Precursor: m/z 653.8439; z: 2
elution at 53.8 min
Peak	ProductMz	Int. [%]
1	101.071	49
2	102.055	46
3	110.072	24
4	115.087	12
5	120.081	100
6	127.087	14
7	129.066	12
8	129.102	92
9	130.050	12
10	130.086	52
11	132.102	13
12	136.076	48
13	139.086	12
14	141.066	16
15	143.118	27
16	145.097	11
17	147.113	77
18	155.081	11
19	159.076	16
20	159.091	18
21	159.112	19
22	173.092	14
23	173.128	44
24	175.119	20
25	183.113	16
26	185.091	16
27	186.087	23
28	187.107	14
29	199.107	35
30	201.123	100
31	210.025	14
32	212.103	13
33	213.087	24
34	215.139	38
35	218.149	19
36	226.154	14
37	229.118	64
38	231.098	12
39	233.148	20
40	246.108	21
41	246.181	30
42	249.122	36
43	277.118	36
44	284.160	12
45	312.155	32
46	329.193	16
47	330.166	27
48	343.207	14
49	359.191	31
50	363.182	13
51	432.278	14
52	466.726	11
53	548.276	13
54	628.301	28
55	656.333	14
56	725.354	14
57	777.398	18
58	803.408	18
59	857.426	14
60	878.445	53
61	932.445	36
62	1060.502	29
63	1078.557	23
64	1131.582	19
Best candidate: VETVTTEDTLAK (confidence 90%)
Chemical formula: C55H95N13O23; Precursor mass error: +5.3 ppm; Matched intensity: 35%; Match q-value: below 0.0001; Precursor neutral mass: 1305.673 Da
What each peak is:
| m/z | ion |
|---|---|
| 147.11 | y1 |
| 218.15 | y2 |
| 432.28 | y4 |
| 777.40 | y7 |
| 878.45 | y8 |
| 1078.56 | y10 |
| 229.12 | b2 |
| 330.17 | b3 |
| 129.10 | y1-H2O |
| 130.09 | y1-NH3 |
| 312.16 | b3-H2O |
| 201.12 | a2 |
| 102.06 | E immonium |

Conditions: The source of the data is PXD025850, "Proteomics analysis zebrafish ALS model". organism=Danio rerio. Sample details: material: whole larvae; time: 6 days post fertilization. Peptides were generated by digestion with trypsin. The instrument was Q Exactive.